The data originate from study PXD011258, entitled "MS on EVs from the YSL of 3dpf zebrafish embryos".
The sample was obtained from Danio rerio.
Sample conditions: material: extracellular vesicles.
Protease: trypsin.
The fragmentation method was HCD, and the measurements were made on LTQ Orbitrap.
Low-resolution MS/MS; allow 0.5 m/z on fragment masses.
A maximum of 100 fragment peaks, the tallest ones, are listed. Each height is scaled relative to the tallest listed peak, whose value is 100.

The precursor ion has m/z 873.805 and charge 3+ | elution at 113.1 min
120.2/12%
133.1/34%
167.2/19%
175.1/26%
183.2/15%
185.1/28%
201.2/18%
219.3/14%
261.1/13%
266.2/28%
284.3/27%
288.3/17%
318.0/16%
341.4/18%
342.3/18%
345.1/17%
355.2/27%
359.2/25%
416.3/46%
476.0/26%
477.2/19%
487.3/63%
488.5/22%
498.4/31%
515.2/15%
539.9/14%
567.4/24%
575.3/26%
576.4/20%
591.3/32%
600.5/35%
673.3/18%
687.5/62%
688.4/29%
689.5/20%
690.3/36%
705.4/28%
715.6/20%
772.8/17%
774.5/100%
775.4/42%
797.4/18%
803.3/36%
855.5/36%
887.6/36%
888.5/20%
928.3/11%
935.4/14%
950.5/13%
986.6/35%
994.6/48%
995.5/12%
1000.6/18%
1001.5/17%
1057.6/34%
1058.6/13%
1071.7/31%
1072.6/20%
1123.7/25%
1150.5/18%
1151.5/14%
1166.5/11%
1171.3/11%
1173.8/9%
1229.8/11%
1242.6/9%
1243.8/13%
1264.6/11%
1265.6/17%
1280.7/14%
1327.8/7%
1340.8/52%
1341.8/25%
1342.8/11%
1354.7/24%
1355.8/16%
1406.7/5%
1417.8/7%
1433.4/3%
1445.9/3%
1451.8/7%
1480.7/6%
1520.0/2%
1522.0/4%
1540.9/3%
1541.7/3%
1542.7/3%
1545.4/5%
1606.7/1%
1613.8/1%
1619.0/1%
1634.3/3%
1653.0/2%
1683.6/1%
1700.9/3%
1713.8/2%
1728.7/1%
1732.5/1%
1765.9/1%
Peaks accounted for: 175.1 [y1]; 288.3 [y2]; 359.2 [y3]; 416.3 [y4]; 487.3 [y5]; 600.5 [y6]; 687.5 [y7]; 774.5 [y8]; 986.6 [y10]; 1057.6 [y11]; 1243.8 [y13]; 1340.8 [y14]; 1540.9 [y16]; 1071.7 [y21^2]; 318.0 [b3]; 591.3 [b5]; 690.3 [b6]; 803.3 [b7]; 950.5 [b8]; 1150.5 [b10]; 1166.5 [b23^2]; 342.3 [y3-NH3]; 855.5 [y9-H2O]; 1451.8 [y15-H2O]; 488.5 [y5 iso1]; 688.4 [y7 iso1]; 775.4 [y8 iso1]; 1058.6 [y11 iso1]; 1341.8 [y14 iso1]
Suggested sequence: M(ox)VAC(cam)IVLFEAEPSVALVSSLAGALR
Confidence: 0.98
Mods: oxidation on M1 and carbamidomethylation on C4
Chemical formula: C116H195N29O35S2
Monoisotopic mass: 2618.3812 Da
Explained intensity: 47%
Backbone bonds with an ion: 20 of 24
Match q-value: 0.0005
Measured neutral mass: 2618.393 Da